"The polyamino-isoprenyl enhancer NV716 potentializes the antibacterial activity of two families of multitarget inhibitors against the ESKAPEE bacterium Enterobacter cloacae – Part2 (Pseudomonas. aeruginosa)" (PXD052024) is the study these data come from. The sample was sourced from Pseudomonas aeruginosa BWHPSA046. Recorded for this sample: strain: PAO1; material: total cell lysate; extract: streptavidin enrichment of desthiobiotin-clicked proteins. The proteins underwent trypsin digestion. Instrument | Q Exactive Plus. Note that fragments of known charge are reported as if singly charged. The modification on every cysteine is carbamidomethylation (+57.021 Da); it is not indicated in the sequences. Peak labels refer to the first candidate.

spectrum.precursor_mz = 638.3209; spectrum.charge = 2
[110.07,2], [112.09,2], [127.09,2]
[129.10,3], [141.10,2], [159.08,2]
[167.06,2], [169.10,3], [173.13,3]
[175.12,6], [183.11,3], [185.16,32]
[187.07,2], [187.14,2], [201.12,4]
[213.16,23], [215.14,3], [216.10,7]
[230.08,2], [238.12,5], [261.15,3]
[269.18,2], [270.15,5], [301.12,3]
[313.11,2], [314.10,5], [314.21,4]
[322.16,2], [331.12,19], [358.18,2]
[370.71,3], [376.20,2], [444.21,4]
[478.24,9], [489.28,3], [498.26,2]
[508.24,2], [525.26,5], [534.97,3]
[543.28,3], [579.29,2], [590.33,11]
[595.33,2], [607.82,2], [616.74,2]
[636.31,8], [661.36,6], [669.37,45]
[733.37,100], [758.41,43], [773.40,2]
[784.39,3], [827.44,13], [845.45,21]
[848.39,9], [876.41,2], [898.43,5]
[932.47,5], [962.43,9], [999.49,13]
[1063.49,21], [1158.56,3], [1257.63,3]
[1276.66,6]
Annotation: 175.12 -> y1 +R | 322.16 -> y2 +M[+15.9949] | 478.24 -> y4 +GV | 579.29 -> y5 +T | 636.31 -> y6 +G | 733.37 -> y7 +P | 848.39 -> y8 +D | 962.43 -> y9 +N | 1063.49 -> y10 +T | 213.16 -> b2 +VL | 314.21 -> b3 +T | 543.28 -> b5 +ND | 669.37 -> y7-CH4SO | 358.18 -> y7-H2O 2+ | 784.39 -> y8-CH4SO | 898.43 -> y9-CH4SO | 999.49 -> y10-CH4SO | 1158.56 -> y11-H2O | 525.26 -> b5-H2O | 185.16 -> a2 | 159.08 -> internal-GT | 187.14 -> internal-LT-CO | 215.14 -> internal-LT | 216.10 -> internal-TN | 230.08 -> internal-ND | 313.11 -> internal-TND-H2O | 331.12 -> internal-TND | 444.21 -> internal-LTND | 112.09 -> R-NH3 immonium
Candidate sequences:
  VLTNDPGTGVM[+15.9949]R (prob. 0.99)
Modified residues: oxidation on M11; Elemental formula: C52H90N16O19S; Share of listed intensity explained: 66%; Protein match: Urocanate hydratase (hutU, Q9HU83); Position in protein: 521-532; Taxon: Pseudomonas aeruginosa; Measured neutral mass: 1274.627 Da; Residues the ladder does not order: V1-L2, G9-V10